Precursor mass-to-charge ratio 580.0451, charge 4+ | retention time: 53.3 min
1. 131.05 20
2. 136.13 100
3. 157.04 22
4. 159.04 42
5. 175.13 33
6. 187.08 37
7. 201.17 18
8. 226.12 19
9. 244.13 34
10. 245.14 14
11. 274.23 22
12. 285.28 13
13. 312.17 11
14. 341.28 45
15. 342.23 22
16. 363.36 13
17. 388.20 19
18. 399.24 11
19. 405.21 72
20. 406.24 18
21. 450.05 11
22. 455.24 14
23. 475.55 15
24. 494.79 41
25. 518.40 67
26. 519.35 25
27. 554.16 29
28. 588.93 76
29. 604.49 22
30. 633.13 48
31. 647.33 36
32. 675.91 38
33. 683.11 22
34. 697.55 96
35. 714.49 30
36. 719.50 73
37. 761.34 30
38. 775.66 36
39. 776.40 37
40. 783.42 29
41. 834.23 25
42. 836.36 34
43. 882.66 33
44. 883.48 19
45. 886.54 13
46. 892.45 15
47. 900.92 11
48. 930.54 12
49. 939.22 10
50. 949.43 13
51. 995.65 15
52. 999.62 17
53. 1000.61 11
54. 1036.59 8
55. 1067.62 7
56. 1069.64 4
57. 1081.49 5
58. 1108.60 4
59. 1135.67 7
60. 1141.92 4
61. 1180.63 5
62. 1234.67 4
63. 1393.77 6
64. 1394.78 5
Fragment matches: 175.13 [y1] | 274.23 [y2] | 405.21 [y3] | 518.40 [y4] | 647.33 [y5] | 761.34 [y6] | 201.17 [b2] | 949.43 [b9] | 475.55 [b9²⁺] | 1036.59 [b10] | 1135.67 [b11] | 633.13 [b12²⁺] | 1393.77 [b13] | 697.55 [b13²⁺] | 836.36 [b15²⁺] | 900.92 [b16²⁺] | 157.04 [y1-H2O] | 388.20 [y3-NH3] | 136.13 [immonium Y] | 406.24 [y3 13C] | 519.35 [y4 13C] | 1394.78 [b13 13C]
Assignment: LSGGVHRLESVEEYNELMVR - confident
Chemical formula: C99H161N29O33S
Calculated mass: 2316.1532 Da
Explained intensity: 43%
Bond coverage: 12 of 19
Protein: PDZ domain-containing protein 2 (Pdzd2, E9Q1M1)
Location: 507-526
Organism: Mus musculus
Observed mass: 2316.151 Da
Residues whose order the peaks leave open: L1-S2, G3-E9

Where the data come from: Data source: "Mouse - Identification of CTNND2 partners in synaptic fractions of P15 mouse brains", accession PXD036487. The sample was sourced from Mus musculus. Digest: trypsin. MS/MS on Orbitrap Fusion, fragmentation by HCD. Fragment tolerance: 0.5 m/z.